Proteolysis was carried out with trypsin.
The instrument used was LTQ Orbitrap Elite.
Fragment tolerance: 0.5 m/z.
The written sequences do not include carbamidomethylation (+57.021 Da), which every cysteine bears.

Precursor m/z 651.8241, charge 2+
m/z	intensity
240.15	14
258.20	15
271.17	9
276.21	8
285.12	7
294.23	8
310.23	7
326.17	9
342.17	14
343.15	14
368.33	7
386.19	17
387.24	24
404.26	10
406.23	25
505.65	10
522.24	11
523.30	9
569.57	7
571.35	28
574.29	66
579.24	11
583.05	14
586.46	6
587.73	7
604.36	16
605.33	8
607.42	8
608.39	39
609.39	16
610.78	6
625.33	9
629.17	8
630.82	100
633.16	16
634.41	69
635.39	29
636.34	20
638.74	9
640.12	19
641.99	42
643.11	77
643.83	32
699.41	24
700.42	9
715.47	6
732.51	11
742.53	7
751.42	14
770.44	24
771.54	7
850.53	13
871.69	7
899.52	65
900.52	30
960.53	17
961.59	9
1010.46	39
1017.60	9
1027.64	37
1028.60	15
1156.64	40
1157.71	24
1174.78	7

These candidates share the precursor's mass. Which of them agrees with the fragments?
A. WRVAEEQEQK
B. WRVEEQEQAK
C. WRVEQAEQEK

C, namely WRVEQAEQEK. Looking at matched b and y ions, we get 10 for A, 7 for B and 14 for C.

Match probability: 99%
Fragment ions: 258.20 y2-H2O; 276.21 y2; 326.17 b2-NH3; 343.15 b2; 387.24 y3-NH3; 404.26 y3; 571.35 b4; 586.46 y5-H2O; 604.36 y5; 605.33 y5 M+1; 643.11 parent-H2O(2+); 699.41 b5; 700.42 b5 M+1; 715.47 y6-NH3; 732.51 y6; 742.53 a6; 770.44 b6; 771.54 b6 M+1; 899.52 b7; 900.52 b7 M+1; 960.53 y8; 961.59 y8 M+1; 1027.64 b8; 1028.60 b8 M+1; 1156.64 b9; 1157.71 b9 M+1